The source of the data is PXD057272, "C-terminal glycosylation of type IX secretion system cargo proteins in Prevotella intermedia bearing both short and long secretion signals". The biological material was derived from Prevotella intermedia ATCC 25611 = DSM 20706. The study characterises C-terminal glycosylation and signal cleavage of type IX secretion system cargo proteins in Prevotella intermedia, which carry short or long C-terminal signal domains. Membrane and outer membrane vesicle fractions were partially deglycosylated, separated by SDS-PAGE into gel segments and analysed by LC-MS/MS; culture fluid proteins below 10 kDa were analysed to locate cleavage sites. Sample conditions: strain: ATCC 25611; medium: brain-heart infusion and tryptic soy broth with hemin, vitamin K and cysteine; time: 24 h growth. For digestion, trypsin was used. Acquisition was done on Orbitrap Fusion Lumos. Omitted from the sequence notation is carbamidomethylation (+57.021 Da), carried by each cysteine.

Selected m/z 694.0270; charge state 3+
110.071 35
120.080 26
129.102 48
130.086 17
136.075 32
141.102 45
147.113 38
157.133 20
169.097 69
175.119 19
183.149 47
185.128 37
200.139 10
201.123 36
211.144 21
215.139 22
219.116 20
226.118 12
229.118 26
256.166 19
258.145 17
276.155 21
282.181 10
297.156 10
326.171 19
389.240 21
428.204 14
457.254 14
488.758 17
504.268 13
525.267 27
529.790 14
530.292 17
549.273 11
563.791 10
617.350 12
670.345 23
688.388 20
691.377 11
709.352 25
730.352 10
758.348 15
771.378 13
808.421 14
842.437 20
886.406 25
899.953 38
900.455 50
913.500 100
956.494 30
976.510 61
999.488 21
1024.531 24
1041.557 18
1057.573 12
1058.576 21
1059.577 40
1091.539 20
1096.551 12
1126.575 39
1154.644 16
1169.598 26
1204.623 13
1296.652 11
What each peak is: 913.500 = y8; 169.097 = b2; 900.455 = y16++ 13C; 129.102 = y1-H2O; 141.102 = a2; 899.953 = y16++; 147.113 = y1; 110.071 = immonium H; 956.494 = y17++; 525.267 = PQALD internal; 120.080 = immonium F; 1024.531 = y9-NH3; 670.345 = y18+++; 276.155 = y2; 389.240 = y3; 688.388 = y6; 842.437 = y15++; 326.171 = PID internal; 1041.557 = y9; 130.086 = y1-NH3; 258.145 = y2-H2O; 1154.644 = y10; 457.254 = y8++; 504.268 = y4; 617.350 = y5; 297.156 = PQA internal; 282.181 = b3
Candidate: APIDTSFGHLQPQALDIEK
Posterior probability: 99%
Could also be: nothing close
Elemental formula: C93H146N24O30; Monoisotopic mass: 2079.0637 Da; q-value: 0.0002; Precursor neutral mass: 2079.059 Da; Stretches of unproven order: T5-H9, P12-Q13